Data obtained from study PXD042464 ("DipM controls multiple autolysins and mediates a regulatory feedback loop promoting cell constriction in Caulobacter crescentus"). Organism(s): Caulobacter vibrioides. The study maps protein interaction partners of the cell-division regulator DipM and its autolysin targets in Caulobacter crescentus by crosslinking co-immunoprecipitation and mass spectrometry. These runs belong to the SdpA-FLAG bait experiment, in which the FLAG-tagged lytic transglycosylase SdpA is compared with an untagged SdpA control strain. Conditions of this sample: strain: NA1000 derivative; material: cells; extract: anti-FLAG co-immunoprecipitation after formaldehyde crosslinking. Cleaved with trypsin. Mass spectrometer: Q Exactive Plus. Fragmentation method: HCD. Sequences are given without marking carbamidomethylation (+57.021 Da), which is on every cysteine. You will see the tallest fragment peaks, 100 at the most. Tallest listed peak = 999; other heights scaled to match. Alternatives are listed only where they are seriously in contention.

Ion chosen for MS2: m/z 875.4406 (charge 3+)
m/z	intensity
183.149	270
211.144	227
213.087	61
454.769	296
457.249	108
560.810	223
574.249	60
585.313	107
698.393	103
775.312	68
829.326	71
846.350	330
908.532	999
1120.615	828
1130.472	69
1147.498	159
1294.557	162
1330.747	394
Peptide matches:
1. FNHDFNAPGFFPLPDPLIQGPGAR	90%
Mods: none | Monoisotopic mass: 2623.2972 Da | Error: +1.1 ppm | Matched intensity: 100% | Bonds covered: 9 of 23 | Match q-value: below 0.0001 | From protein: Tryptophan--tRNA ligase (trpS, Q9AC05) | Neutral mass: 2623.300 Da
Ion assignments: y(5) at 457.25, y(6) at 585.31, y(7) at 698.39, y(9) at 908.53, y(9) 2+ at 454.77, y(11) at 1120.62, y(11) 2+ at 560.81, y(13) at 1330.75, b(6) at 775.31, b(7) at 846.35, b(10) at 1147.50, b(10) 2+ at 574.25, b(11) at 1294.56, b(7)-NH3 at 829.33, b(10)-NH3 at 1130.47, internal-PL-CO at 183.15, internal-PL at 211.14, internal-PD at 213.09